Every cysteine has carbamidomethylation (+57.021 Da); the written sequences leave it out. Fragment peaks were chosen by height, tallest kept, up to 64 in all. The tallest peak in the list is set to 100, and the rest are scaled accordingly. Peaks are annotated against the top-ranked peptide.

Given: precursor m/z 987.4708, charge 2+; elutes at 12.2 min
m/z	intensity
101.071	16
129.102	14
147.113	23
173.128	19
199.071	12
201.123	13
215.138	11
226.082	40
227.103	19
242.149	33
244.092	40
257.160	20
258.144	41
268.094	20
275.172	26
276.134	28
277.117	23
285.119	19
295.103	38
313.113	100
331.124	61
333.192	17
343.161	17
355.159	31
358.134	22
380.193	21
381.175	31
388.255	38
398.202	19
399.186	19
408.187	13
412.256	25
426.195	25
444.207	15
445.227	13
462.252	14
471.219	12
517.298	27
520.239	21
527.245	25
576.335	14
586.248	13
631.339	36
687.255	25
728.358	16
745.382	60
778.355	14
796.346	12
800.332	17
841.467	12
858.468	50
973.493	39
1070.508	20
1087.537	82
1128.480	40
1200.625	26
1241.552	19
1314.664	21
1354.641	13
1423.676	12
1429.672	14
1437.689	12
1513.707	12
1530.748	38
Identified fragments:
y1 147.113
y2 275.172
y3 388.255
y4 517.298
y5 631.339
y6 745.382
y7 858.468
y8 973.493
y9 1087.537
y10 1200.625
y11 1314.664
y13 1530.748
b2 244.092
b3 331.124
b4 444.207
y1-H2O 129.102
y2-H2O 257.160
y2-NH3 258.144
y6-NH3 728.358
y9-NH3 1070.508
y13-NH3 1513.707
b2-H2O 226.082
b3-H2O 313.113
b4-H2O 426.195
b5-H2O 527.245
SL-CO internal 173.128
SL internal 201.123
LT internal 215.138
LQ internal 242.149
DNL internal 343.161
NNE internal 358.134
LNNE internal 471.219
imm Q 101.071
Best candidate: ENSLTDNLNDLNNELQK
Match confidence: 99%
Theoretical neutral mass: 1972.9338 Da; Precursor neutral mass: 1972.927 Da; Stretches of unproven order: E1-N2, T5-D6

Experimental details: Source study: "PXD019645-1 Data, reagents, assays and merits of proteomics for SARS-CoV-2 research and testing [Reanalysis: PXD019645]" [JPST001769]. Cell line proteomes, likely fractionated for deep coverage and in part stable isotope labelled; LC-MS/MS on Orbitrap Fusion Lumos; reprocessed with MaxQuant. Digested with trypsin. The instrument was Orbitrap Fusion Lumos.